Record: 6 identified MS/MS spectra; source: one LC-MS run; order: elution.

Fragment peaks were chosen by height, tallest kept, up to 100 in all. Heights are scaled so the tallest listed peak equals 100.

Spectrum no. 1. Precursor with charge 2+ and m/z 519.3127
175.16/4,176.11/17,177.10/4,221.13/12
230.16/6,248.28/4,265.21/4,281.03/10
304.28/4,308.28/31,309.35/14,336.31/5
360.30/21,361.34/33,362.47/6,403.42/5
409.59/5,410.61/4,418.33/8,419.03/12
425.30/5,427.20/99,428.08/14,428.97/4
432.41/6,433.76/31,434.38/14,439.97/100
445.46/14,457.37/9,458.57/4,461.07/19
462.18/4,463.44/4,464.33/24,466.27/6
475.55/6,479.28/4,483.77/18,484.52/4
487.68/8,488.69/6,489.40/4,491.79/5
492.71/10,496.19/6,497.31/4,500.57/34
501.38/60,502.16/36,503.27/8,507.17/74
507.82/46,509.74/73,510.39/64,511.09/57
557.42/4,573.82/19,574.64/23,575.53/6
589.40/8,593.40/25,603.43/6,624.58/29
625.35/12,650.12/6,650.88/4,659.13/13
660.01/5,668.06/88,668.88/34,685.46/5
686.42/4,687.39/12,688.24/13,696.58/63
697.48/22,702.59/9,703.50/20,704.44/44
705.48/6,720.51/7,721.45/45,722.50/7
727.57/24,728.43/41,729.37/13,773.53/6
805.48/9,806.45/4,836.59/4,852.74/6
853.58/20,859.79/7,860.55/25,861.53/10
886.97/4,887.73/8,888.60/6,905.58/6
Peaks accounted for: y2 at 265.21; y3 at 336.31; y5 at 464.33; y6 at 593.40; y7 at 721.45; y7^2 at 361.34; y8 at 853.58; y9^2 at 483.77; b4 at 445.46; b7 at 702.59; b8 at 773.53; b9 at 887.73; y2-17 at 248.28; y7-18 at 703.50; y8-17 at 836.59; b5-17 at 557.42; b7-17 at 685.46; y8^2 or b4-18 at 427.20; precursor-18^2 at 510.39; y7 isotope at 722.50; b9 isotope at 888.60
Candidates, best first:
  ALK(+4)QEGAANK(+4)	0.99

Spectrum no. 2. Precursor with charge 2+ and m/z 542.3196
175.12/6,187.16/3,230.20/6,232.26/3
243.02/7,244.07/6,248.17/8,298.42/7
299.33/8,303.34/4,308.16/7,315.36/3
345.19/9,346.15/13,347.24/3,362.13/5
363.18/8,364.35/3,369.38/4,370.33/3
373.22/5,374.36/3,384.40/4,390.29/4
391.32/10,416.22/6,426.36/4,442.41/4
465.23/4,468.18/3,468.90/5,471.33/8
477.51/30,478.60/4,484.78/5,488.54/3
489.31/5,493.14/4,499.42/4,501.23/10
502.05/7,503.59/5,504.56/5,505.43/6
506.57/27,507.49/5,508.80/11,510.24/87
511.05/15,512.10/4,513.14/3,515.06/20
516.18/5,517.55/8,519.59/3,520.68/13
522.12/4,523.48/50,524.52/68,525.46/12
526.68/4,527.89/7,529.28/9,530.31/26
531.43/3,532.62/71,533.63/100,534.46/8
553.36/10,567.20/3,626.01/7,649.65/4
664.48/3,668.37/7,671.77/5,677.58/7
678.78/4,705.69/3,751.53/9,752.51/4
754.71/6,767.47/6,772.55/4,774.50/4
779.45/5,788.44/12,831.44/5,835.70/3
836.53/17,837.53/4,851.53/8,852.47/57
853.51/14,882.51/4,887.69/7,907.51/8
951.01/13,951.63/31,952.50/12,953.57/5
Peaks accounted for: y2 at 248.17; y4 at 416.22; y6 at 664.48; y7 at 751.53; y8 at 852.47; y9 at 951.63; b2 at 232.26; b6 at 668.37; b8 at 836.53; y5-18 at 499.42; b3-18 at 315.36; precursor-18^2 at 533.63; y7 isotope at 752.51; b8 isotope at 837.53; y8 isotope at 853.51; y9 isotope at 952.50
Candidates, best first:
  K(+4)VTSM(ox)TPAPK(+4)	0.99

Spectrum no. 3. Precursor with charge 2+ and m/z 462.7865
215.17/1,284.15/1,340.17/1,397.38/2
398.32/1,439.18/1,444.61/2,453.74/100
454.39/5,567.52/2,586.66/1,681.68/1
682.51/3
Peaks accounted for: y6 at 567.52; y7 at 682.51; precursor-18^2 at 453.74
Candidates, best first:
  EIDVAGGK(+4)K(+4)	0.90

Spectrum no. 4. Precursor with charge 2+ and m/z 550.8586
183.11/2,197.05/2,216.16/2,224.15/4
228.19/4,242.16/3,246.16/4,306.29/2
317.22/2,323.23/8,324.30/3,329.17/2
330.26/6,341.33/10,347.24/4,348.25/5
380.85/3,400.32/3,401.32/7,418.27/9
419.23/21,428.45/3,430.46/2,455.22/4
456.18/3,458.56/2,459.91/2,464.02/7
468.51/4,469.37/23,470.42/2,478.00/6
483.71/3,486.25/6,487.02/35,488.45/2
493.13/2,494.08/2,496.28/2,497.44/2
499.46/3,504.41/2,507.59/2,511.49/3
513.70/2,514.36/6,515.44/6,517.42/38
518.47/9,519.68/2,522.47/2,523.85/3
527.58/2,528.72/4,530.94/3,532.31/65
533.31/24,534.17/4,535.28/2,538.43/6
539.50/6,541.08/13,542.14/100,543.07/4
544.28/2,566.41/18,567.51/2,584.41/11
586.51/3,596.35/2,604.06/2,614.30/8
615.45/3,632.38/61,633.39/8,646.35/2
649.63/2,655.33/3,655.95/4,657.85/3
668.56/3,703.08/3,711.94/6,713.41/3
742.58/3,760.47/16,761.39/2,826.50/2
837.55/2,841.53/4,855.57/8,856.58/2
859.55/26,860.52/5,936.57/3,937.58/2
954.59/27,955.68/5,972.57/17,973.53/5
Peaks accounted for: y2 at 246.16; y5 at 517.42; y6 at 632.38; y7 at 760.47; y8 at 859.55; y9 at 972.57; y9^2 at 487.02; b2 at 242.16; b3 at 341.33; b4 at 469.37; b5 at 584.41; b8 at 855.57; b9 at 954.59; y2-18 at 228.19; y8-18 at 841.53; b2-18 at 224.15; b3-18 at 323.23; b5-18 at 566.41; b8-18 at 837.55; b9-18 at 936.57; precursor-18^2 at 542.14; b4 isotope at 470.42; y5 isotope at 518.47; b5-18 isotope at 567.51; y6 isotope at 633.39; y7 isotope at 761.39; b8 isotope at 856.58; y8 isotope at 860.52; y9 isotope at 973.53
Candidates, best first:
  KLVKN(deam)GTIVK	0.99

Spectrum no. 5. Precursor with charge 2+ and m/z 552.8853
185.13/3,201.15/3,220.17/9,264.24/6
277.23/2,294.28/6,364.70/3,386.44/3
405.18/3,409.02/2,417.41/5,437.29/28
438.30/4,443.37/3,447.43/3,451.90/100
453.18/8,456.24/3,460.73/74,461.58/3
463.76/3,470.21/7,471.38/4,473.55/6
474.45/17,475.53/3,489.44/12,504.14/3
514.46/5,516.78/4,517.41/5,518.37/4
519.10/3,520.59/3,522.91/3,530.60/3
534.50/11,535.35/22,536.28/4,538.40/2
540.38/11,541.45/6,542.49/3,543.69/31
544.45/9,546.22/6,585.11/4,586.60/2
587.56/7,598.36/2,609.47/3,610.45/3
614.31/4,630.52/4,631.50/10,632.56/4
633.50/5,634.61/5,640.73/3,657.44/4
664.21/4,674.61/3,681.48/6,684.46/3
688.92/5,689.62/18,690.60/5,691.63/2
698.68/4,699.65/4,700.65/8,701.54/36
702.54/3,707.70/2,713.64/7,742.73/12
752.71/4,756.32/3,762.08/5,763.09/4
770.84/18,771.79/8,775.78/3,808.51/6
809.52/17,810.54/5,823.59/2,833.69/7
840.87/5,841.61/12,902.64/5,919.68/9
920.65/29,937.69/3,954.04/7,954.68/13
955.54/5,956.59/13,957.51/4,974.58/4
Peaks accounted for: y2 at 264.24; y4 at 474.45; y5 at 587.56; y6 at 701.54; y7 at 833.69; y8 at 920.65; y8^2 at 460.73; b2 at 185.13; b6 at 631.50; b8 at 841.61; b9 at 954.68; y8-18 at 902.64; y8-18^2 at 451.90; b8-18 at 823.59; b9-17 at 937.69; precursor-18^2 at 543.69; y4 isotope at 475.53; b6 isotope at 632.56; y6 isotope at 702.54; b9 isotope at 955.54
Candidates, best first:
  AISK(+4)NLPILK(+4)	0.99

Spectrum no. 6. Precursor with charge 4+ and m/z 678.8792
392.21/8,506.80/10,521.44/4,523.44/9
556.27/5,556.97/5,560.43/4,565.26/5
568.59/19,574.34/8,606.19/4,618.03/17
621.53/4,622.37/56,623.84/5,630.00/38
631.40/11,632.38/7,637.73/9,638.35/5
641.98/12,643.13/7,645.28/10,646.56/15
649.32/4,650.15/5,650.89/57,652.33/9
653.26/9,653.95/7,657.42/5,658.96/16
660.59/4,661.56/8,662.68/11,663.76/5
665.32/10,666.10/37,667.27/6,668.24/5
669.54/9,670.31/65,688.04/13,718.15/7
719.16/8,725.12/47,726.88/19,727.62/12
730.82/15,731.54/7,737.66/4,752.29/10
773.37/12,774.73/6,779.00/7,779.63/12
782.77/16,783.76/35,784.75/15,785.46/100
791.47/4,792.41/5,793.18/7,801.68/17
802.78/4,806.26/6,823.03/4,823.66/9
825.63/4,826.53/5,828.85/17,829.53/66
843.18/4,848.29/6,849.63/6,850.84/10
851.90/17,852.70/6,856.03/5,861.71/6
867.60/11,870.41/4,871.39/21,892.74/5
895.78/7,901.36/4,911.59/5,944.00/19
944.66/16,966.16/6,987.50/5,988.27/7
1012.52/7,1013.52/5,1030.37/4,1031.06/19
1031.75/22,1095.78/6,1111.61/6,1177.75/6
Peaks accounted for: y4 at 392.21; y5 at 521.44; y8 at 911.59; y9 at 1012.52; y9^2 at 506.80; y10 at 1111.61; y12^2 at 662.68; y13^2 at 726.88; y14^2 at 783.76; y15^2 at 851.90; y15^3 at 568.59; y17^2 at 944.00; y17^3 at 630.00; y18^3 at 658.96; y19^2 at 1031.06; y19^3 at 688.04; y20^2 at 1095.78; y21^3 at 785.46; y22^3 at 829.53; b4 at 523.44; b5 at 652.33; b7 at 826.53; b10^2 at 574.34; b13^2 at 752.29; b14^2 at 801.68; b15^2 at 850.84; y9 isotope at 1013.52
Candidates, best first:
  INK(+4)YESSPSHIELVVTEK(+4)EEAVAK(+4)	0.99

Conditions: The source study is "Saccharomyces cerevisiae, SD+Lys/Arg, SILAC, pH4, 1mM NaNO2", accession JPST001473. The material is from Saccharomyces cerevisiae. Conditions of this sample: material: whole cells; medium: SD medium pH 4.0 with arginine and lysine; time: 1 h; extract: SDS-PAGE gel slice, trypsin digest; silac mix: light untreated control and heavy 1 mM NaNO2. Enzyme used for proteolysis: trypsin. Mass spectrometer LTQ Orbitrap, fragmentation CID. Fragments were measured at unit resolution, so match them within 0.5 m/z.